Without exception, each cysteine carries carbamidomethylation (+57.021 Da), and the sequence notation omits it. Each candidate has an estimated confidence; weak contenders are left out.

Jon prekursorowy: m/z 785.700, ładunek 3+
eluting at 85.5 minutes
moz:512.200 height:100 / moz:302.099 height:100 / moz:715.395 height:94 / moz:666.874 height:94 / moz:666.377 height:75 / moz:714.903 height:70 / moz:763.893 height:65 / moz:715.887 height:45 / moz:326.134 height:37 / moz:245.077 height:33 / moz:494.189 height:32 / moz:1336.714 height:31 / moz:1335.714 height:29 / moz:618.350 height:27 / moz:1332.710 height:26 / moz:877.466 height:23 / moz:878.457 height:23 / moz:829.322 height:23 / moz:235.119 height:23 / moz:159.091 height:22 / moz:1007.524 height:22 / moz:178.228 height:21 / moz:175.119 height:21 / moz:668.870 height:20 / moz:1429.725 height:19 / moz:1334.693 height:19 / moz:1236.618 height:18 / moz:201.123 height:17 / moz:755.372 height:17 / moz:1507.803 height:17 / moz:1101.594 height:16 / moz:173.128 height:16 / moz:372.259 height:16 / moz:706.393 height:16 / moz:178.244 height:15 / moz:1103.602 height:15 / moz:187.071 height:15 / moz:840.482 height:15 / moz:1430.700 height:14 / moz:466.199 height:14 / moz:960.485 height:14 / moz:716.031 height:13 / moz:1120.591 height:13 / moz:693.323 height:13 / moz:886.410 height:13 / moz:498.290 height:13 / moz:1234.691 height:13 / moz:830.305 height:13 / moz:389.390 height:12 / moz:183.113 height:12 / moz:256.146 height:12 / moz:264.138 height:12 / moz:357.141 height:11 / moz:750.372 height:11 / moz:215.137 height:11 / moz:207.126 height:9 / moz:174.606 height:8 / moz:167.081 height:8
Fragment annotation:
y3 +PKK 372.259
y8 1007.524
y12 1429.725
y13 2+ +P 763.893
b3 +(-17.03)-QVD 326.134
b5 +EG 512.200
b7 +MW 829.322
y11-H3PO4 1234.691
y12-H3PO4 2+ 666.377
y13-H3PO4 2+ 714.903
y13-NH3 2+ 755.372
b5-H2O 494.189
a2 183.113
internal-DEG 302.099
immonium W 159.091
y12-H3PO4 2+ iso1 666.874
Peptide candidates:
  (-17.03)-QVDEGMWPPPNNLLNQS(+79.97)PKK | 0.90
Monoisotopic mass: 2354.0766 Da | Cleavages seen: 6 of 19 | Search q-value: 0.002 | Protein: SRC kinase signaling inhibitor 1 (Srcin1, Q9QWI6) | Location: 895-914

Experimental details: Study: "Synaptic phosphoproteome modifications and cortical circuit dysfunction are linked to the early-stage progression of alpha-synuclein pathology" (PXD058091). Sampled organism(s): Mus musculus. Recorded for this sample: strain: C57; material: sensorimotor cortex homogenate; treatment: monomeric alpha-synuclein (control); time: 3 months post-injection; extract: phosphopeptide enrichment (PolyMAC). The protein sample was treated with trypsin for digestion. Instrument: Orbitrap Fusion Lumos (fragmentation by HCD).